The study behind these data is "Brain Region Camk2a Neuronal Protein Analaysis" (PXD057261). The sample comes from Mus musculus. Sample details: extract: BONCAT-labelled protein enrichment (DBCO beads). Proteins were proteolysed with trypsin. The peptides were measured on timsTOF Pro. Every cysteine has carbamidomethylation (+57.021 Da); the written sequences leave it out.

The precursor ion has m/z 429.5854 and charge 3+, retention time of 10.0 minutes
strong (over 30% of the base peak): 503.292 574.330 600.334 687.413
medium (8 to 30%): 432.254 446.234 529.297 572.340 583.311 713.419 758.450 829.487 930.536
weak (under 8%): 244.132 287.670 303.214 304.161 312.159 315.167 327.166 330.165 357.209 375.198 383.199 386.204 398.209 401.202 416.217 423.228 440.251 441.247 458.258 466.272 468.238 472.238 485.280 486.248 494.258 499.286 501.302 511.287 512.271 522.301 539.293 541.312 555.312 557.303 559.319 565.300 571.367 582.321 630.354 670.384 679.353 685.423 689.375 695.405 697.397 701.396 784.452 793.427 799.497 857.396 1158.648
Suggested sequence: KDITAALAAERK
Match confidence: 99%
Theoretical neutral mass: 1285.7354 Da | Precursor mass error: -0.8 ppm | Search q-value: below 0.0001 | From protein: Dynamin-1 (Dnm1, P39053) | Residues: 246-257 | Organism: Mus musculus | Residues the ladder does not order: R11-K12
Fragment matches: 244.132 (b2), 287.670 (y5 2+), 303.214 (y2), 330.165 (internal DIT), 357.209 (b3), 401.202 (internal DITA), 432.254 (y3), 440.251 (b4-H2O), 458.258 (b4), 485.280 (y4-H2O), 501.302 (a5), 503.292 (y4), 511.287 (b5-H2O), 512.271 (b5-NH3), 529.297 (b5), 557.303 (y5-NH3), 572.340 (a6), 574.330 (y5), 582.321 (b6-H2O), 583.311 (b6-NH3), 600.334 (b6), 670.384 (y6-NH3), 685.423 (a7), 687.413 (y6), 695.405 (b7-H2O), 713.419 (b7), 758.450 (y7), 784.452 (b8), 829.487 (y8), 930.536 (y9), 1158.648 (y11)